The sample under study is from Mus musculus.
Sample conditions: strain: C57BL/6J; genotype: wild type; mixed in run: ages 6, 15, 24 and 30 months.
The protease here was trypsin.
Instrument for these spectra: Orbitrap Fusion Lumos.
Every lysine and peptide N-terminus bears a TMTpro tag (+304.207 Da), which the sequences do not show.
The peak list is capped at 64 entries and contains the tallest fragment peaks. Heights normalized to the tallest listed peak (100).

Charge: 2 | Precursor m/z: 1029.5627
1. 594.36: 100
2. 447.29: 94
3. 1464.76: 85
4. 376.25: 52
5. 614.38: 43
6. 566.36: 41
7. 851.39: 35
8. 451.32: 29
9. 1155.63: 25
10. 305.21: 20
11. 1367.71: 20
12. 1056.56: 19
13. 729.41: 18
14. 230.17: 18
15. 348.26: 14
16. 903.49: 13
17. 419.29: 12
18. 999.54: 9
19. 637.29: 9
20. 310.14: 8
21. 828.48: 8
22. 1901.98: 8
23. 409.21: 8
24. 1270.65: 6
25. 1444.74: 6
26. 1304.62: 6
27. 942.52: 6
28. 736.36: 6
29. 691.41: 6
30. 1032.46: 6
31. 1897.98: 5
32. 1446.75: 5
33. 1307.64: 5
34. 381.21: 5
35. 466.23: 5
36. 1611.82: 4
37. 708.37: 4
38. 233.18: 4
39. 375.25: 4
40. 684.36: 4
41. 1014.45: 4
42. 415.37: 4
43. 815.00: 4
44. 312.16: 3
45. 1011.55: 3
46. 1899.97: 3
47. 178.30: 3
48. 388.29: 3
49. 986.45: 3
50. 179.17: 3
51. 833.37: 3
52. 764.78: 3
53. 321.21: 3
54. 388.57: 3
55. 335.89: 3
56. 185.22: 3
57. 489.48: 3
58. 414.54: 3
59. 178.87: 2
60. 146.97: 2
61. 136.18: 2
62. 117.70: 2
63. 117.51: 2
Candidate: AAFPPDVGGNVDYK, 0.99
Mods: only the fixed ones
Formula: C82[13C]14H146N18[15N]4O27
Error: +1.4 ppm
Intensity explained: 79%
Bond coverage: 13 of 13
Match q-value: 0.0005
Neutral mass: 2057.111 Da
Peptide ends: one end was not made by the enzyme
Stretches of unproven order: none
Peaks accounted for: 594.36 -> b3; 447.29 -> b2; 1464.76 -> y11; 376.25 -> b1; 614.38 -> y2; 566.36 -> a3; 451.32 -> y1; 1155.63 -> y8; 305.21 -> intact tag; 1367.71 -> y10; 1056.56 -> y7; 729.41 -> y3; 348.26 -> a1; 903.49 -> b6; 419.29 -> a2; 999.54 -> y6; 310.14 -> int. PPD; 828.48 -> y4; 409.21 -> int. PPDV; 1270.65 -> y9; 1444.74 -> b12; 942.52 -> y5; 691.41 -> b4; 1446.75 -> y11-18; 466.23 -> int. PPDVG; 1611.82 -> y12; 684.36 -> y10^2; 312.16 -> int. PDV